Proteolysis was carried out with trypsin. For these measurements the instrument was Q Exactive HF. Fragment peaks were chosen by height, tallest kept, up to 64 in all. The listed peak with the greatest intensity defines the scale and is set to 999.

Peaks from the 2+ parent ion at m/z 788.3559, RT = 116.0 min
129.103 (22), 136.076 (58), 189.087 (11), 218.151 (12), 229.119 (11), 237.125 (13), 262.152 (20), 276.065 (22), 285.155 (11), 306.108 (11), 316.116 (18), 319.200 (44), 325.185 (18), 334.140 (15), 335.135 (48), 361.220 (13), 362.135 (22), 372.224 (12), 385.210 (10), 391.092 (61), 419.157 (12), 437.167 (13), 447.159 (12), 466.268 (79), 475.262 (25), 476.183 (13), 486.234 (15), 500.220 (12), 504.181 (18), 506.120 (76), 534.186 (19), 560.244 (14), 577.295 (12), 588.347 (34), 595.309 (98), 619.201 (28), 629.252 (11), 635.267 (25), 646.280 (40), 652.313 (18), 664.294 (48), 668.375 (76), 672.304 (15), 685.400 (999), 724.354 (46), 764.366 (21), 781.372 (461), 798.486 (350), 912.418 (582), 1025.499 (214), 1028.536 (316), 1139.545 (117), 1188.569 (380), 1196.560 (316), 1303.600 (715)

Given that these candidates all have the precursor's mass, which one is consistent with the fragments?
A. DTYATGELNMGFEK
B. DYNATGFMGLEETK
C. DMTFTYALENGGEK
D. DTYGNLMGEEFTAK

The answer is D, DTYGNLMGEEFTAK. The b and y ion matches total 1 for A, 0 for B, 0 for C and 12 for D.

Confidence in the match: high, 99%
Peak assignments: 218.151 -> y2+ | 319.200 -> y3+ | 466.268 -> y4+ | 595.309 -> y5+ | 724.354 -> y6+ | 781.372 -> y7+ | 912.418 -> y8+ | 1025.499 -> y9+ | 1139.545 -> y10+ | 1196.560 -> y11+ | 437.167 -> b4+ | 664.294 -> b6+ | 129.103 -> y1-H2O+ | 577.295 -> y5-H2O+ | 362.135 -> b3-H2O+ | 419.157 -> b4-H2O+ | 534.186 -> b5-NH3+ | 646.280 -> b6-H2O+ | 189.087 -> a2+ | 285.155 -> internal-GNL | 316.116 -> internal-GEE | 335.135 -> internal-YGN | 136.076 -> imm Y